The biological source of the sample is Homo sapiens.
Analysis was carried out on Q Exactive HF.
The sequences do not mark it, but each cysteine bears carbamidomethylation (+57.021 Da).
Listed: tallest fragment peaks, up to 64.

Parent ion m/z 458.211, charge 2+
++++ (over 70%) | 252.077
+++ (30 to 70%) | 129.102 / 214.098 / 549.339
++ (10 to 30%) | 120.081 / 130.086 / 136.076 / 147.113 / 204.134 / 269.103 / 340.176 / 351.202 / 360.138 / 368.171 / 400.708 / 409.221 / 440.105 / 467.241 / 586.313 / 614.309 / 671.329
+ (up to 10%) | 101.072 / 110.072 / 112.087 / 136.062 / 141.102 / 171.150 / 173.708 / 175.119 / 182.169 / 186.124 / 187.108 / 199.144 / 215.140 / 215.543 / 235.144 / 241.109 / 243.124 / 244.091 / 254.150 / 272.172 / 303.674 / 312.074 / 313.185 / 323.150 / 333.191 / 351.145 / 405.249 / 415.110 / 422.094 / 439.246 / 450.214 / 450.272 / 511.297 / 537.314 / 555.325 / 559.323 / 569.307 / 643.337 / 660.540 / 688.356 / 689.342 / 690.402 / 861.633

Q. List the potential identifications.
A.
  RT[Phospho]KDMGK	0.99

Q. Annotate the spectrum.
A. imm R-NH3 (112.087); y(1)-H2O (129.102); y(1)-NH3 (130.086); y(1) (147.113); y(2)-H2O (186.124); y(2)-NH3 (187.108); y(2) (204.134); precursor-H3PO4^2 (409.221); y(4) (450.214); b(5)-H3PO4 (614.309); b(6)-H3PO4 (671.329)

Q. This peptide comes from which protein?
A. STING ER exit protein (STEEP1, Q9H5V9), residues 147 to 153.